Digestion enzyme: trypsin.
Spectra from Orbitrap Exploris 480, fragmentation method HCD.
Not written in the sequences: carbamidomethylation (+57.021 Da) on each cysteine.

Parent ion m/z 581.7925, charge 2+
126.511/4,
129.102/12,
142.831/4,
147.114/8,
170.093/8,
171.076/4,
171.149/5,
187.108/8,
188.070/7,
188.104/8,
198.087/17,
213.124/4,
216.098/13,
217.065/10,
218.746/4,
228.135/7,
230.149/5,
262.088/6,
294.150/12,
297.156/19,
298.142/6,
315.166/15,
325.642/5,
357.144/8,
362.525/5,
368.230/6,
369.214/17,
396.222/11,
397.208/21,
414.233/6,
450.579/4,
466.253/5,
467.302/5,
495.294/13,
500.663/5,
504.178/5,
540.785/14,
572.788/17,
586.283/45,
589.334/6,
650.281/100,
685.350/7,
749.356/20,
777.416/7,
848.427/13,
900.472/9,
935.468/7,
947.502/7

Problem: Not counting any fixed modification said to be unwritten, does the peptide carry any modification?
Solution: Yes. Mods: oxidation on M10.

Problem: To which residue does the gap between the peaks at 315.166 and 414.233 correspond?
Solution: The difference is 99.067, which corresponds to valine (V), residue mass 99.068.

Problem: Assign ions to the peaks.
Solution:
mz,ion
147.114,y_1
294.150,y_2
650.281,y_6
325.642,y_6++
749.356,y_7
848.427,y_8
947.502,y_9
216.098,b_2
315.166,b_3
414.233,b_4
129.102,y_1-H2O
230.149,y_2-CH4SO
586.283,y_6-CH4SO
685.350,y_7-CH4SO
198.087,b_2-H2O
297.156,b_3-H2O
298.142,b_3-NH3
396.222,b_4-H2O
397.208,b_4-NH3
495.294,b_5-H2O
188.104,a_2
572.788,parent-H2O++
187.108,int(SV)
357.144,int(PGSD)
504.178,int(PGSDM[+15.9949])

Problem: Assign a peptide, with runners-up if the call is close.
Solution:
1. QSVVVPGSDM[+15.9949]K | secure

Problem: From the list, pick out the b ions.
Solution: b2, b3 and b4.

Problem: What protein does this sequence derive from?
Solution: DUF3105 domain-containing protein (RvY_11907-1, A0A1D1VHM7, Ramazzottius varieornatus), residues 254 to 264.

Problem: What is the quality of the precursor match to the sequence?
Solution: The calculated m/z is 581.7923, so the error is +0.4 ppm.